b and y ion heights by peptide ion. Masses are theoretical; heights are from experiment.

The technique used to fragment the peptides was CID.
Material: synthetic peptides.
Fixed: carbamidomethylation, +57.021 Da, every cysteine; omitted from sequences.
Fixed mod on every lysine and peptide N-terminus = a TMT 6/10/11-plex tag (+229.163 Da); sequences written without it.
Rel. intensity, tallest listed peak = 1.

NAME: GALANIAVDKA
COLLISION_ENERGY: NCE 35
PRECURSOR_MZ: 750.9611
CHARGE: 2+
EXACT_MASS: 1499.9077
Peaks
287.192	0.030 b1
358.229	0.090 b2
447.313	0.530 y2
471.313	0.150 b3
515.808	0.010 y8++
542.350	0.140 b4
562.340	0.160 y3
572.350	0.040 y9++
656.393	1.000 b5
661.408	0.330 y4
706.437	0.620 b10++
732.445	0.340 y5
769.477	0.160 b6
840.514	0.160 b7
845.529	0.080 y6
939.582	0.120 b8
959.572	0.120 y7
1030.609	0.150 y8
1054.609	0.530 b9
1143.693	0.070 y9
1214.731	0.030 y10

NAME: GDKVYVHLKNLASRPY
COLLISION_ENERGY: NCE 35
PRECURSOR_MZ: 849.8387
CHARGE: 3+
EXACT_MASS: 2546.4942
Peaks
279.134	0.023 y2
402.219	0.140 b2
429.776	0.047 b4++
435.235	0.047 y3
511.308	0.163 b5++
522.267	0.023 y4
560.842	0.233 b6++
589.348	0.140 y8++
593.304	0.047 y5
629.371	0.465 b7++
645.890	0.233 y9++
685.913	0.093 b8++
706.388	0.163 y6
714.420	0.372 y10++
759.477	1.000 b3
763.954	0.209 y11++
820.431	0.372 y7
858.545	0.047 b4
864.542	0.116 b9++
895.020	0.047 y13++
921.564	0.116 b10++
978.106	0.233 b11++
1013.624	0.209 b12++
1021.608	0.116 b5
1057.141	0.163 b13++
1073.649	0.279 y14++
1120.677	0.163 b6
1131.162	0.070 y15++
1135.191	0.047 b14++
1177.689	0.233 y8
1257.736	0.093 b7
1290.773	0.116 y9
1370.820	0.047 b8
1427.832	0.070 y10
1526.901	0.047 y11

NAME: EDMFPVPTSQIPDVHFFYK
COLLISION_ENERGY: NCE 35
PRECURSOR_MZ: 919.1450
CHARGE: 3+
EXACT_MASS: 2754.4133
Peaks
343.707	0.030 y3++
359.213	0.030 b1
376.276	0.170 y1
474.240	0.130 b2
485.771	0.070 y5++
535.305	0.100 y6++
539.339	0.170 y2
592.819	0.020 y7++
605.280	0.100 b3
641.345	0.360 y8++
686.407	0.370 y3
697.887	0.020 y9++
752.349	0.320 b4
761.916	0.030 y10++
805.432	0.090 y11++
833.476	0.440 y4
849.401	0.070 b5
855.956	0.120 y12++
904.483	0.110 y13++
948.470	1.000 b6
954.017	0.020 y14++
961.980	0.130 b15++
970.535	0.230 y5
1002.543	0.060 y15++
1035.514	0.170 b16++
1045.523	0.020 b7
1069.603	0.080 y6
1076.077	0.070 y16++
1109.048	0.100 b17++
1141.598	0.090 y17++
1146.570	0.070 b8
1184.630	0.040 y7
1190.580	0.090 b18++
1199.111	0.050 y18++
1233.602	0.040 b9
1281.683	0.850 y8
1361.661	0.120 b10
1394.767	0.050 y9
1474.745	0.290 b11
1522.826	0.010 y10
1609.858	0.030 y11
1686.825	0.070 b13
1785.893	0.040 b14
1807.958	0.020 y13